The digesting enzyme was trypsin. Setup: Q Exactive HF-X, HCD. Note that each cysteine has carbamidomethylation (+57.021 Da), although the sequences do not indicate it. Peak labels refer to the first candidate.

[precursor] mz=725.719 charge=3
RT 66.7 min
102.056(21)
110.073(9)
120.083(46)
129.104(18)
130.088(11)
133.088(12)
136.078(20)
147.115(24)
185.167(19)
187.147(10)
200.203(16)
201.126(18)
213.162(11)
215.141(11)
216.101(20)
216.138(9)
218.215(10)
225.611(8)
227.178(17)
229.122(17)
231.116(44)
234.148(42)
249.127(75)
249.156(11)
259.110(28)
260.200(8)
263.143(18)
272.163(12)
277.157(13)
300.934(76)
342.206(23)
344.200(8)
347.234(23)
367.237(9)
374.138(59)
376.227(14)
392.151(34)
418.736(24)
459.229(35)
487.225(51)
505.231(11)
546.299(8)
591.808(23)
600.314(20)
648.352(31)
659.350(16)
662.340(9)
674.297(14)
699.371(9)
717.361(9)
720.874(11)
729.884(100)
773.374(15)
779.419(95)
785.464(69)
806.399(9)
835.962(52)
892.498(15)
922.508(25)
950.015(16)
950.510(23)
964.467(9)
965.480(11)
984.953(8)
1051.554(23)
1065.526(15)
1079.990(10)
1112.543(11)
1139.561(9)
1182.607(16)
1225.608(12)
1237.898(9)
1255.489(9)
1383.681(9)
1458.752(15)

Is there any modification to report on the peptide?
None to report.

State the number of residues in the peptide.
Number of residues: 18.

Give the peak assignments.
y1+ +K = 147.115 | y2+ +S = 234.148 | y3+ +L = 347.234 | y7+ = 785.464 | y10+ +MEH = 1182.607 | y10++ = 591.808 | y11++ +L = 648.352 | y12+ +Y = 1458.752 | y12++ = 729.884 | y13++ +V = 779.419 | y14++ +L = 835.962 | y15++ +L = 892.498 | y16++ +D = 950.015 | b3+ +EFD = 392.151 | b4+ +L = 505.231 | y1-H2O+ = 129.104 | y1-NH3+ = 130.088 | y2-H2O+ = 216.138 | y4-NH3++ = 215.141 | y12-H2O++ = 720.874 | b2-H2O+ = 259.110 | b3-H2O+ = 374.138 | b4-H2O+ = 487.225 | b5-H2O+ = 600.314 | a1+ = 102.056 | a2+ = 249.127 | int(LV-CO) = 185.167 | int(LS) = 201.126 | int(LV) = 213.162 | int(LL) = 227.178 | int(DL) = 229.122 | int(VY) = 263.143 | int(YL) = 277.157 | int(DLL) = 342.206 | int(LVY) = 376.227 | immonium H = 110.073 | immonium F = 120.083 | immonium Y = 136.078 | y16++ 13C = 950.510

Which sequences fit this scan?
EFDLLVYLMEHPNQVLSK (confidence 99%)

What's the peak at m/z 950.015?
The signal at m/z 950.015 corresponds to y16++, namely the last 16 residues (DLLVYLMEHPNQVLSK), charge 2+.